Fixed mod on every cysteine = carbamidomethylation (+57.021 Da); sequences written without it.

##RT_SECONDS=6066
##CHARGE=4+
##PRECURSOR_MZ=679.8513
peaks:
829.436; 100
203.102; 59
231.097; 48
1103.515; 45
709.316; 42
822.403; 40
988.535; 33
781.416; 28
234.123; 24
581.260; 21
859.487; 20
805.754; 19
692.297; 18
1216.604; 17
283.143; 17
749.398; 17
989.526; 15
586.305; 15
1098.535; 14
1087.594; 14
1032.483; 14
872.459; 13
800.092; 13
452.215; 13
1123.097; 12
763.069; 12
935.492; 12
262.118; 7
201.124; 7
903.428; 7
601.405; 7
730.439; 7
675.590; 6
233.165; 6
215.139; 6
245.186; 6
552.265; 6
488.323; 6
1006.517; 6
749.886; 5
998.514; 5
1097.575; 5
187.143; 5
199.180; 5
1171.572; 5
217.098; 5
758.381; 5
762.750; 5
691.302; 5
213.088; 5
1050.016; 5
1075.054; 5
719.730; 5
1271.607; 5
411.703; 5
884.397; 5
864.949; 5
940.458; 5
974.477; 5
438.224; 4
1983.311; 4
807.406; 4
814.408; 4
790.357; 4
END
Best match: TEAEEEELRAELTKVEEEIVTLR
Estimated confidence: 99%
Monoisotopic mass: 2715.3814 Da
Precursor error: -2.0 ppm
Backbone bonds with an ion: 11 of 22
Taxon: Homo sapiens
Observed mass: 2715.376 Da
Residues the ladder does not order: E6-K14, V20-R23
Ions assigned:
* 203.102 = a2+
* 213.088 = b2-H2O+
* 231.097 = b2+
* 488.323 = y4+
* 601.405 = y5+
* 675.590 = prec-NH3++++
* 719.730 = y18+++
* 730.439 = y6+
* 762.750 = y19+++
* 805.754 = y20+++
* 829.436 = y21+++
* 859.487 = y7+
* 864.949 = b15++
* 872.459 = y22+++
* 988.535 = y8+
* 1087.594 = y9+

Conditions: Species sampled: Homo sapiens. These are HCD spectra.